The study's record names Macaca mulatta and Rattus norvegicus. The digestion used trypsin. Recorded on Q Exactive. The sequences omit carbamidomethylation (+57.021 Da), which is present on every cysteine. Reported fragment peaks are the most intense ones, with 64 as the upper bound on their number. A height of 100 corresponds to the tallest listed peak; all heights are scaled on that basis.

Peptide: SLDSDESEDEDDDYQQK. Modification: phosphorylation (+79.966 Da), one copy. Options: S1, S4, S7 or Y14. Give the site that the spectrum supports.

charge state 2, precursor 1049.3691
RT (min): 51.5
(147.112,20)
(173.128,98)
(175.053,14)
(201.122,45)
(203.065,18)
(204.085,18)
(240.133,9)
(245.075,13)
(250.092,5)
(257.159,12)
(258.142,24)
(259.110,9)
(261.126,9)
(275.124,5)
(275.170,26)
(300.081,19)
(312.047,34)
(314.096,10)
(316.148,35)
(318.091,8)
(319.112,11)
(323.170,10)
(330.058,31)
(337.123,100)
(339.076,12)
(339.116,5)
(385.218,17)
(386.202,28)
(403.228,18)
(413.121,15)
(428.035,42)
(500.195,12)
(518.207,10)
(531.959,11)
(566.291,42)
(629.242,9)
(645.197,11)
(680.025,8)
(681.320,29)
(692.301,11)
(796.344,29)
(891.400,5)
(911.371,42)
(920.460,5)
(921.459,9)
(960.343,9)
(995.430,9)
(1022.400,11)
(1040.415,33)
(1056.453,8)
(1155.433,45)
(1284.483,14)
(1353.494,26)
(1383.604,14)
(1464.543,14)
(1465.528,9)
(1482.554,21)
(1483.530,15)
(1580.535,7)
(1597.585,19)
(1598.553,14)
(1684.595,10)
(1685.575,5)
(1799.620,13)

Looking at b5 at 518.207 and y12 at 1580.535, the match is with S7, not with S4. ion(s): b2 at 201.122, b3 at 316.148 and b5 at 518.207 | fits: S7 | does not fit: S1. Take y4 at 566.291, y7 at 911.371 and y9 at 1155.433: this evidence fits S7 and not Y14. The site is S7: SLDSDES[Phospho]EDEDDDYQQK.

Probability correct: 0.99
Labelled peaks: 173.128 -> a2 | 201.122 -> b2 | 1155.433 -> y9 | 911.371 -> y7 | 566.291 -> y4 | 316.148 -> b3 | 1040.415 -> y8 | 681.320 -> y5 | 796.344 -> y6 | 386.202 -> y3-NH3 | 1353.494 -> y11-H3PO4 | 275.170 -> y2 | 258.142 -> y2-NH3 | 1482.554 -> y12-H3PO4 | 147.112 -> y1 | 1597.585 -> y13-H3PO4 | 300.081 -> int(DSD-H2O) | 403.228 -> y3 | 203.065 -> int(DS) | 385.218 -> y3-H2O | 1284.483 -> y10 | 1799.620 -> y15-H3PO4 | 245.075 -> int(DE) | 257.159 -> y2-H2O | 500.195 -> b5-H2O | 1022.400 -> y8-H2O | 518.207 -> b5 | 1684.595 -> y14-H3PO4 | 629.242 -> b6-H2O | 960.343 -> b9-H3PO4 | 318.091 -> int(DSD) | 1580.535 -> y12